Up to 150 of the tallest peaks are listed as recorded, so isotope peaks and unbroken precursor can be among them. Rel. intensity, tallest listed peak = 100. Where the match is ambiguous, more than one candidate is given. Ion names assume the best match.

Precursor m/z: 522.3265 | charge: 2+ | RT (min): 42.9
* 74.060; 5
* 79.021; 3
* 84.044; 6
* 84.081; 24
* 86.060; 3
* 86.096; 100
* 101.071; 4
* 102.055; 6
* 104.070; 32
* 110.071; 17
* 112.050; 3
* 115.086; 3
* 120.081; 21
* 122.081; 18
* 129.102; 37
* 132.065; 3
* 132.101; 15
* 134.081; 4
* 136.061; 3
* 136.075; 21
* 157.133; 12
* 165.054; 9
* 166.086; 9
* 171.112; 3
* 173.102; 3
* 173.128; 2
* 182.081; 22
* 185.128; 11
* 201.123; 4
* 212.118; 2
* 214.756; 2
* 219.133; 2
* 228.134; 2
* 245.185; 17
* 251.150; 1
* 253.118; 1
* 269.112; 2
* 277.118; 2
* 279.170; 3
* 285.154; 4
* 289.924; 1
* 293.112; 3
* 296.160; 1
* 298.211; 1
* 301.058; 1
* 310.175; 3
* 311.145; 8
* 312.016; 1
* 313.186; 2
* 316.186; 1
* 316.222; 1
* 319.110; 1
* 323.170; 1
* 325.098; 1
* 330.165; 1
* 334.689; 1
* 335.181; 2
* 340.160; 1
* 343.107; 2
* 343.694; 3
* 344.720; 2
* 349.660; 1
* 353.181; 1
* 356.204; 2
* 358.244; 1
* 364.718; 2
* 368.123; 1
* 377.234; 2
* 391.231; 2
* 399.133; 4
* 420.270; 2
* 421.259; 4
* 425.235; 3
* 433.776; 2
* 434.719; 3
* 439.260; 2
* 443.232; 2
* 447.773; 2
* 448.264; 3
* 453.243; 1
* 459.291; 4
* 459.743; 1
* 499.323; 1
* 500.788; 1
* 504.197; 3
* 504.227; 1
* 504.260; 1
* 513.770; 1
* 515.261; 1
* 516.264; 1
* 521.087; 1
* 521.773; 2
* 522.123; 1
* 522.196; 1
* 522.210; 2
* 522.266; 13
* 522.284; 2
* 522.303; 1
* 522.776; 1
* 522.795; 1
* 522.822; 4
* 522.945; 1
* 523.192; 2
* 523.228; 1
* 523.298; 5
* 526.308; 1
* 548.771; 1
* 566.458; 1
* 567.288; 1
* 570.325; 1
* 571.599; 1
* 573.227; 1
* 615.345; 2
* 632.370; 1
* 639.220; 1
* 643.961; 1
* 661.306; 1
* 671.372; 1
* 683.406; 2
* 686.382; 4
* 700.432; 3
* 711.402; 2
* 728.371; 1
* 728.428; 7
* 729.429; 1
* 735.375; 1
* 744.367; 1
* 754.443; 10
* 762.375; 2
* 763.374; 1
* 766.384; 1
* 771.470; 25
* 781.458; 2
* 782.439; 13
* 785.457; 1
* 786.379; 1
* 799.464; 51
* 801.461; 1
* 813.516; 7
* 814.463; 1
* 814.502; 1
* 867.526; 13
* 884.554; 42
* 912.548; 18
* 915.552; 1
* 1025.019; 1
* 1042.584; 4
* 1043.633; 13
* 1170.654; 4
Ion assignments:
| m/z | ion |
|---|---|
| 132.10 | y1 |
| 245.19 | y2 |
| 316.22 | y3 |
| 814.50 | y7 |
| 915.55 | y8 |
| 358.24 | b3 |
| 615.35 | b5 |
| 728.43 | b6 |
| 364.72 | b6++ |
| 799.46 | b7 |
| 912.55 | b8 |
| 298.21 | y3-H2O |
| 711.40 | b6-NH3 |
| 356.20 | b6-NH3++ |
| 781.46 | b7-H2O |
| 782.44 | b7-NH3 |
| 391.23 | b7-H2O++ |
| 447.77 | b8-H2O++ |
| 448.26 | b8-NH3++ |
| 700.43 | a6 |
| 771.47 | a7 |
| 884.55 | a8 |
| 313.19 | int QLA |
| 74.06 | Imm-T |
| 84.04 | Imm-E-H2O |
| 84.08 | Imm-K-NH3 |
| 86.10 | Imm-L/I |
| 101.07 | Imm-Q |
| 102.06 | Imm-E |
| 729.43 | b6 M+1 |
Leading candidate: KTKEQLAIL (prob. 99%)
Formula: C47H86N12O14 | Calculated mass: 1042.6386 Da | Backbone bonds with an ion: 7 of 8 | Species: Homo sapiens | Measured neutral mass: 1042.638 Da

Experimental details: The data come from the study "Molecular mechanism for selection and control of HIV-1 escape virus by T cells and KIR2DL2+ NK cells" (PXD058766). Organisms in this study: Homo sapiens and Human immunodeficiency virus 1. Experimental condition: strain: CD4.221-C*12:02; material: B lymphoblastoid cells; treatment: HIV-1 NL4-3 infection; genotype: virus wild type; time: 3 days post infection; extract: HLA class I peptides (W6/32 immunoprecipitation); fraction: even fraction pool. Note that the peptides were measured with no protease digestion. Measurements were performed with Q Exactive HF as the instrument.